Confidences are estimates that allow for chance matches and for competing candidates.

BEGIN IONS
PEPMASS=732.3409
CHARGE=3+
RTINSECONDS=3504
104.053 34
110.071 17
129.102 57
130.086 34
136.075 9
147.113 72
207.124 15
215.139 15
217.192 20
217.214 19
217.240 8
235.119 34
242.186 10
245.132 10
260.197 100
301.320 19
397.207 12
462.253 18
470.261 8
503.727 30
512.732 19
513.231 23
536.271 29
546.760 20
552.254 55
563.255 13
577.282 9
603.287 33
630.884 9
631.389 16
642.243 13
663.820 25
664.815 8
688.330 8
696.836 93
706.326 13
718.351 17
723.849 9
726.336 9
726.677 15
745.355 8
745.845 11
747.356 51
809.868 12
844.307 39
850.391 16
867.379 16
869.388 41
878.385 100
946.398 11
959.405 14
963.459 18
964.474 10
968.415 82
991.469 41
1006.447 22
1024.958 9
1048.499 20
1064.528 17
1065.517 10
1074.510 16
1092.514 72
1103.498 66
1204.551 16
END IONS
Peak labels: 147.113: y1 | 260.197: y2 | 462.253: y4 | 577.282: y5 | 706.326: y6 | 869.388: y7 | 1006.447: y8 | 503.727: y8 2+ | 1103.498: y9 | 552.254: y9 2+ | 1204.551: y10 | 603.287: b5 | 878.385: b8 | 991.469: b9 | 1092.514: b10 | 546.760: b10 2+ | 663.820: b12 2+ | 745.355: b13 2+ | 809.868: b14 2+ | 867.379: b15 2+ | 968.415: b17 2+ | 1024.958: b18 2+ | 129.102: y1-H2O | 130.086: y1-NH3 | 242.186: y2-H2O | 1074.510: b10-H2O | 959.405: b17-H2O 2+ | 850.391: a8 | 1064.528: a10 | 726.336: p-H2O 3+ | 207.124: int(PH-CO) | 215.139: int(IT) | 235.119: int(PH) | 245.132: int(ML) | 104.053: M immonium | 110.071: H immonium | 136.075: Y immonium | 726.677: p-H2O 3+ iso1
Likeliest peptide: RMLSDSGMITPHYEDSDLK, 0.99
Monoisotopic mass: 2194.0035 Da; Precursor mass error: -1.2 ppm; Matched intensity: 70%; Cleavages seen: 11 of 18; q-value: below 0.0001; Taxon: Mus musculus; Measured neutral mass: 2194.001 Da

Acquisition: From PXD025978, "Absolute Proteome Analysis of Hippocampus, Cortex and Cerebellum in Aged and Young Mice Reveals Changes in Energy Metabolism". This sample is of Mus musculus origin. Sample details: strain: C57BL/10J; extract: SDS lysate, MED FASP LysC and trypsin digest. For digestion, trypsin was used. Instrument: Q Exactive HF; fragmentation: HCD.